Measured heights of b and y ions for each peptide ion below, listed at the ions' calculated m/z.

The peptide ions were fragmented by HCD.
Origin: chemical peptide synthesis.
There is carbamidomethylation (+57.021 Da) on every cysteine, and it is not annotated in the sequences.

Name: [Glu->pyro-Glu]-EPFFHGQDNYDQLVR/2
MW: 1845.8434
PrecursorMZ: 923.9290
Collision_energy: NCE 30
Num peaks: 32
175.119 44 y1
209.092 7 b2
274.187 12 y2
356.160 7 b3
387.271 11 y3
503.229 5 b4
515.330 71 y4
609.254 2 b10^2+
630.357 13 y5
640.288 58 b5
666.768 1 b11^2+
672.818 75 y11^2+
697.309 21 b6
746.352 16 y12^2+
787.339 1 b13^2+
793.420 8 y6
819.887 10 y13^2+
825.368 14 b7
868.413 1 y14^2+
907.463 38 y7
940.395 20 b8
1022.490 23 y8
1054.438 7 b9
1150.549 15 y9
1207.570 100 y10
1217.501 4 b10
1332.528 15 b11
1344.629 21 y11
1460.587 4 b12
1573.671 3 b13
1638.766 2 y13
1672.739 3 b14

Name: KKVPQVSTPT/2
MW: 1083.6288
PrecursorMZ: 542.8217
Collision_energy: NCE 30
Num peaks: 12
120.066 1 y1
217.118 100 y2
257.197 4 b2
318.166 9 y3
356.266 24 b3
434.766 4 b8^2+
483.293 2 b9^2+
581.377 3 b5
680.445 9 b6
729.378 12 y7
828.446 2 y8
868.525 40 b8

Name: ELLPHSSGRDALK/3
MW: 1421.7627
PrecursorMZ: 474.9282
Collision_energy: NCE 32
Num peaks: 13
147.113 14 y1
243.134 25 b2
260.197 2 y2
331.234 5 y3
373.711 2 y7^2+
417.227 12 y8^2+
485.757 65 y9^2+
534.283 100 y10^2+
590.825 13 y11^2+
638.836 2 b12^2+
746.416 11 y7
833.448 45 y8
970.506 9 y9

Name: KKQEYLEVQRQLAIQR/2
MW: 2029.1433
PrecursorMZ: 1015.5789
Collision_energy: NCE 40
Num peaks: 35
175.119 100 y1
257.197 16 b2
303.178 16 y2
385.256 8 b3
416.262 9 y3
487.299 14 y4
514.298 5 b4
556.338 10 y9^2+
600.383 11 y5
620.860 2 y10^2+
651.862 2 b10^2+
677.362 6 b5
715.891 2 b11^2+
728.441 17 y6
758.933 21 y12^2+
772.433 4 b12^2+
790.446 6 b6
807.952 5 b13^2+
823.455 4 y13^2+
864.494 2 b14^2+
884.542 2 y7
887.484 7 y14^2+
919.488 7 b7
928.523 3 b15^2+
951.531 8 y15^2+
1012.601 2 y8
1018.557 6 b8
1111.669 4 y9
1146.615 2 b9
1240.712 3 y10
1302.716 3 b10
1614.896 2 b13
1645.902 1 y13
1727.980 2 b14
1856.039 2 b15

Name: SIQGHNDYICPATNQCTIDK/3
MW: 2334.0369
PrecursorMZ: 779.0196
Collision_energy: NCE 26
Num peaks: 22
147.113 5 y1
262.140 6 y2
458.201 8 b8^2+
476.271 2 y4
514.743 6 b9^2+
523.262 6 b5
574.274 64 y10^2+
594.759 4 b10^2+
636.302 9 y5
637.305 3 b6
643.285 2 b11^2+
654.290 43 y11^2+
752.332 7 b7
764.361 5 y6
878.404 13 y7
915.396 50 b8
979.451 26 y8
1028.480 69 b9
1050.488 9 y9
1147.541 100 y10
1188.510 34 b10
1307.572 13 y11

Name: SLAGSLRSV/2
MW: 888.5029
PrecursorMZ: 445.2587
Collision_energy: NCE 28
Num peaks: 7
201.123 36 b2
272.160 5 b3
361.219 2 y3
474.303 4 y4
561.336 7 y5
618.357 39 y6
689.394 100 y7

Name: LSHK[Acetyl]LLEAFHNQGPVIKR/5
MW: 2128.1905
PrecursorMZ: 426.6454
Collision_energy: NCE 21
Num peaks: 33
175.119 3 y1
201.123 2 b2
254.648 7 b4^2+
303.214 7 y2
306.713 3 y5^2+
311.190 17 b5^2+
335.224 4 y6^2+
338.182 3 b3
350.205 12 y9^3+
367.732 8 b6^2+
399.228 14 y10^3+
416.298 20 y3
422.907 57 y11^3+
432.253 3 b7^2+
456.275 16 y8^2+
465.921 100 y12^3+
487.593 3 b12^3+
503.616 84 y13^3+
506.600 8 b13^3+
508.288 36 b4
515.366 7 y4
524.804 23 y9^2+
541.306 13 b9^2+
598.012 24 y15^3+
598.338 29 y10^2+
612.419 4 y5
621.372 51 b5
633.857 33 y11^2+
669.441 7 y6
698.378 30 y12^2+
734.456 4 b6
754.920 7 y13^2+
759.397 3 b13^2+

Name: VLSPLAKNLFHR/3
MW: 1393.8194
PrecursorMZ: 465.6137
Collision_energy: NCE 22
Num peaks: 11
175.119 1 y1
213.160 15 b2
300.192 4 b3
312.178 1 y2
443.256 1 y7^2+
459.246 2 y3
499.798 1 y8^2+
548.325 25 y9^2+
591.841 100 y10^2+
648.383 21 y11^2+
686.373 1 y5

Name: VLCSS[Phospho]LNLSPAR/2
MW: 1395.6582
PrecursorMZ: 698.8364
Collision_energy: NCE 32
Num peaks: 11
175.119 89 y1
213.160 44 b2
343.209 91 y3
373.190 27 b3
430.241 100 y4
543.325 47 y5
657.368 70 y6
770.452 29 y7
937.450 12 y8
1024.482 15 y9
1184.513 15 y10

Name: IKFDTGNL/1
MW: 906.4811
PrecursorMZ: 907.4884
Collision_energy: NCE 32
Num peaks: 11
242.186 79 b2
246.145 29 y2
303.166 10 y3
389.255 76 b3
404.214 13 y4
504.282 65 b4
605.329 21 b5
662.351 29 b6
666.309 30 y6
776.394 50 b7
794.404 100 y7